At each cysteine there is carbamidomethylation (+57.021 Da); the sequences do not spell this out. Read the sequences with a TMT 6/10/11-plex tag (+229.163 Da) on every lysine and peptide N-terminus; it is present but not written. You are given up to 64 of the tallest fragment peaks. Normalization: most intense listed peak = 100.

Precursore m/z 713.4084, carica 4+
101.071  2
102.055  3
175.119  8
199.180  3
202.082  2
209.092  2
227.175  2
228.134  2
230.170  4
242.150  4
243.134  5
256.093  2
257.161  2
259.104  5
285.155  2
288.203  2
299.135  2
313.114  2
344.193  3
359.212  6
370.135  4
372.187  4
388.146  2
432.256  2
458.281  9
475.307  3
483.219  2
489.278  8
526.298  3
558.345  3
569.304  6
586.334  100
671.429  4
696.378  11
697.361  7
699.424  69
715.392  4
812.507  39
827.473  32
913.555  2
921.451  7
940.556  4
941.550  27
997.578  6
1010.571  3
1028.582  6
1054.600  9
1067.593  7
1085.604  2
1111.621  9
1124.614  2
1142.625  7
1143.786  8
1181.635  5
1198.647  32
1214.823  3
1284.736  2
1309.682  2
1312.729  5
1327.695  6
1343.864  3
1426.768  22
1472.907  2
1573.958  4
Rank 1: VFSN(deam)GADLSGVTEEAPLKLSK - 0.75
Fragment annotation:
101.071  2 = none
102.055  3 = immonium E
175.119  8 = none
199.180  3 = none
202.082  2 = none
209.092  2 = none
227.175  2 = none
228.134  2 = none
230.170  4 = tag ion
242.150  4 = none
243.134  5 = none
256.093  2 = none
257.161  2 = none
259.104  5 = none
285.155  2 = none
288.203  2 = none
299.135  2 = none
313.114  2 = none
344.193  3 = none
359.212  6 = none
370.135  4 = none
372.187  4 = none
388.146  2 = none
432.256  2 = none
458.281  9 = none
475.307  3 = none
483.219  2 = none
489.278  8 = none
526.298  3 = none
558.345  3 = y11³⁺
569.304  6 = none
586.334  100 = none
671.429  4 = none
696.378  11 = none
697.361  7 = none
699.424  69 = none
715.392  4 = none
812.507  39 = none
827.473  32 = none
913.555  2 = none
921.451  7 = b7
940.556  4 = none
941.550  27 = none
997.578  6 = none
1010.571  3 = none
1028.582  6 = none
1054.600  9 = none
1067.593  7 = none
1085.604  2 = none
1111.621  9 = none
1124.614  2 = none
1142.625  7 = none
1143.786  8 = y6
1181.635  5 = none
1198.647  32 = none
1214.823  3 = y7
1284.736  2 = none
1309.682  2 = none
1312.729  5 = none
1327.695  6 = none
1343.864  3 = y8
1426.768  22 = none
1472.907  2 = y9
1573.958  4 = y10

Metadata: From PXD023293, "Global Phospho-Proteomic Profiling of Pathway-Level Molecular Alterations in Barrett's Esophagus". The material is from Homo sapiens. Conditions of this sample: material: esophageal biopsy; multiplexed: Barrett's esophagus, paired adjacent normal and non-Barrett's control biopsies. The peptides result from digestion with trypsin. Instrument used: Q Exactive HF-X. Peaks come from MaxQuant's processed lists, in which most multiply charged fragments are given as 1+.